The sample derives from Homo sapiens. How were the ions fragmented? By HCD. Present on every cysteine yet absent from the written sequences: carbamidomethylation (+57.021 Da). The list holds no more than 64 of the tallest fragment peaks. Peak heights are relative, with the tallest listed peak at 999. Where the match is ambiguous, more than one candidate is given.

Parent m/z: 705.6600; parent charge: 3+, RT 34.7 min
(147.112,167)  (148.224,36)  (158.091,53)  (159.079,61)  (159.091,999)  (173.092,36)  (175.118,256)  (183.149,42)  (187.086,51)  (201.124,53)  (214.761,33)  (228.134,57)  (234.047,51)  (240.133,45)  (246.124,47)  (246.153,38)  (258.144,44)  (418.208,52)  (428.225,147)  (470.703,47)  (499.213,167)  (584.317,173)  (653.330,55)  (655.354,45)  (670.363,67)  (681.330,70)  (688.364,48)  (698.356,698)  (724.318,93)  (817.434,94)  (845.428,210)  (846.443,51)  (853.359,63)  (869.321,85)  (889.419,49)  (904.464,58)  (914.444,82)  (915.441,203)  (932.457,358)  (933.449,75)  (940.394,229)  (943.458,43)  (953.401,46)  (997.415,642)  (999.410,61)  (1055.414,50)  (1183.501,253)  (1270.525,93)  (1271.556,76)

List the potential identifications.
1. [+43.0058]-RLDVGNFSWGSECCTRK - 90%

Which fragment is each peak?
y1 (147.112); y5 (724.318); y6 (853.359); y7 (940.394); y7(2+) (470.703); y8 (997.415); y8(2+) (499.213); y9 (1183.501); y10 (1270.525); b3 (428.225); b5 (584.317); b6 (698.356); b7 (845.428); b8 (932.457); b6-NH3 (681.330); b8-H2O (914.444); b8-NH3 (915.441); a6 (670.363); a7 (817.434); a8 (904.464); int. VGNF (418.208); immonium W (159.091)